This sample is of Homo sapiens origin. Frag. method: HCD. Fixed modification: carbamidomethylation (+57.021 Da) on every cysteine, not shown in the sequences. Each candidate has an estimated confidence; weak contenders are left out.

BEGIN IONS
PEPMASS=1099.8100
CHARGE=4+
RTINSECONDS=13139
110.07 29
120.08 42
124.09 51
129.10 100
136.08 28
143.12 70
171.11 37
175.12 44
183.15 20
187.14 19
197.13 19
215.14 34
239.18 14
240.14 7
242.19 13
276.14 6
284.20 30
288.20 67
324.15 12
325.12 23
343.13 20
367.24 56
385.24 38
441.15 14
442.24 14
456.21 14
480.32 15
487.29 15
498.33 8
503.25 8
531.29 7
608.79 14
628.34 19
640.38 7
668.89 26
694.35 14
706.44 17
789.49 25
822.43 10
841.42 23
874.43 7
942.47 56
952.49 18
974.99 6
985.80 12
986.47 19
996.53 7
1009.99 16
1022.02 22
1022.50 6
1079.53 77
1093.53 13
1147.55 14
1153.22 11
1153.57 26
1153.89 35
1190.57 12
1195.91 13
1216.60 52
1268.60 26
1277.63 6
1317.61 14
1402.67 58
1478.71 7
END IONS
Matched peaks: 175.12 -> y1, 288.20 -> y2, 531.29 -> y4, 694.35 -> y5, 841.42 -> y6, 942.47 -> y7, 1079.53 -> y8, 1216.60 -> y9, 608.79 -> y9^2, 1402.67 -> y10, 822.43 -> y12^2, 952.49 -> y14^2, 1009.99 -> y15^2, 1317.61 -> y20^2, 284.20 -> internal GIL, 385.24 -> internal GILT, 503.25 -> internal YPIE, 110.07 -> immonium H, 120.08 -> immonium F, 136.08 -> immonium Y
Candidates, best first:
#1 (carb)-KRGILTLKYPIEHGIVTNWDDMEKIWHHTFYNELR, 85%
Mods: carbamylation on the N-terminus | Error: -6.1 ppm | Matched intensity: 41% | Neutral mass: 4395.211 Da